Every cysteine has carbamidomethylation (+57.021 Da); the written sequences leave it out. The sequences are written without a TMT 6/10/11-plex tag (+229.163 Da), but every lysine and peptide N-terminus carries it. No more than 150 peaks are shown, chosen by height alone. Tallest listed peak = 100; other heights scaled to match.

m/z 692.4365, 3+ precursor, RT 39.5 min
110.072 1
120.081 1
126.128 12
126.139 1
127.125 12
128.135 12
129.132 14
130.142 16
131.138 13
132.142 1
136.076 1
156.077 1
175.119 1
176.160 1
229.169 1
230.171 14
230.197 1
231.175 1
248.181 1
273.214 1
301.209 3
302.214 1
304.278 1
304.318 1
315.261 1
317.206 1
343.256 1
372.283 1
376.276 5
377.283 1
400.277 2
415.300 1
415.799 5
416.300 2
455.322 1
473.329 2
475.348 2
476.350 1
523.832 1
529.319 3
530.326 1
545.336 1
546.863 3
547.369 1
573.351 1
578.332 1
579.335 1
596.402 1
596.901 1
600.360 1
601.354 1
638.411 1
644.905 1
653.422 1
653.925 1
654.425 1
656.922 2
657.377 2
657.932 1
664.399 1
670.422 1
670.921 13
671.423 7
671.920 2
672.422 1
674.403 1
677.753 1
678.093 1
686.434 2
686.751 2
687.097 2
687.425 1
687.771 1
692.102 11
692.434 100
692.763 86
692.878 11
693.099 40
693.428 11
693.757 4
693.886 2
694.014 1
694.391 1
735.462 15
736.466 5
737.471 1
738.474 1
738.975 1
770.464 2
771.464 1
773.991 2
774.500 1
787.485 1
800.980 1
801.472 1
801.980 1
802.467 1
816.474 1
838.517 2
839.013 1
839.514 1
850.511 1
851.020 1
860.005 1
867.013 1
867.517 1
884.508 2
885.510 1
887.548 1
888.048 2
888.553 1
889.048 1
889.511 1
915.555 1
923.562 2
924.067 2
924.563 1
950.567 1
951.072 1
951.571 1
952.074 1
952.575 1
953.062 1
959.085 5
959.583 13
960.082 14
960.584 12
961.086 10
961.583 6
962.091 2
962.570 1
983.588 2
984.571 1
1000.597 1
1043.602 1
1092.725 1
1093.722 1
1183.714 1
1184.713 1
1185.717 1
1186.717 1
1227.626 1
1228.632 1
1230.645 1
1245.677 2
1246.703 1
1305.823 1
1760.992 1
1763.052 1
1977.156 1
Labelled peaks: y_1 +K = 376.276 | y_2 +V = 475.348 | y_3 +Y = 638.411 | y_4 +P = 735.462 | y_5 +K = 1092.725 | y_5(2+) = 546.863 | y_6(2+) +V = 596.402 | y_7 +N = 1305.823 | y_7(2+) = 653.422 | y_9(2+) +GL = 738.474 | y_10(2+) +A = 773.991 | y_11(2+) +E = 838.517 | y_12(2+) +V = 888.048 | b_1 +A = 301.209 | b_2 +V = 400.277 | b_3 +E = 529.319 | b_4 +A = 600.360 | b_5 +G = 657.377 | b_6 +L = 770.464 | b_7 +N = 884.508 | b_8 +V = 983.588 | b_9(2+) +K = 670.921 | b_11(2+) +PY = 800.980 | b_12(2+) +V = 850.511 | y_7-17(2+) = 644.905 | a_1 = 273.214 | a_2 = 372.283 | precursor-18(3+) = 686.434 | precursor-17(3+) = 686.751 | precursor(3+) = 692.434 | internal KP = 455.322 | imm. Y = 136.076 | cleaved tag = 230.171 | reporter = 126.128 | reporter = 127.125 | reporter = 128.135 | reporter = 129.132 | reporter = 130.142 | reporter = 131.138 | reporter+i = 132.142 | cleaved tag+i = 231.175 | b_1+i = 302.214 | y_2+i = 476.350 | b_3+i = 530.326 | y_5(2+)+i = 547.369 | y_6(2+)+i = 596.901 | y_7(2+)+i = 653.925 | y_7(2+)+2i = 654.425 | b_9(2+)+i = 671.423 | b_9(2+)+2i = 671.920 | b_9(2+)+3i = 672.422 | precursor(3+)+i = 692.763 | precursor(3+)+2i = 693.099 | precursor(3+)+3i = 693.428 | y_4+i = 736.466 | y_4+2i = 737.471 | y_9(2+)+i = 738.975 | b_6+i = 771.464 | y_10(2+)+i = 774.500 | y_11(2+)+i = 839.013 | y_11(2+)+2i = 839.514 | b_12(2+)+i = 851.020 | b_7+i = 885.510 | y_12(2+)+i = 888.553 | y_12(2+)+2i = 889.048 | y_5+i = 1093.722
Candidate sequences:
#1 AVEAGLNVKPYVK | 0.99
Calculated mass: 2074.2759 Da
Error: +5.7 ppm
Share of listed intensity explained: 73%
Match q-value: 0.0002
Protein match: Cytoplasmic aconitate hydratase (Aco1, Q63270)
Residues: 456-468
Observed mass: 2074.288 Da
Order not fixed by the main ion series: none

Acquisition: Sample source (organism): Rattus norvegicus. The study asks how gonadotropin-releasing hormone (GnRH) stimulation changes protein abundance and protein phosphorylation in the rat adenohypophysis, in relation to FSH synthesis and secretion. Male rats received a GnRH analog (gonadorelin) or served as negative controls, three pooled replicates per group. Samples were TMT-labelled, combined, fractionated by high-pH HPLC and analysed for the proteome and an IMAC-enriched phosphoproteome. Sample details: material: adenohypophysis; multiplexed conditions: negative control and GnRH (gonadorelin) treated. Proteins were cut into peptides with trypsin. Fragmentation: HCD; instrument: Q Exactive HF.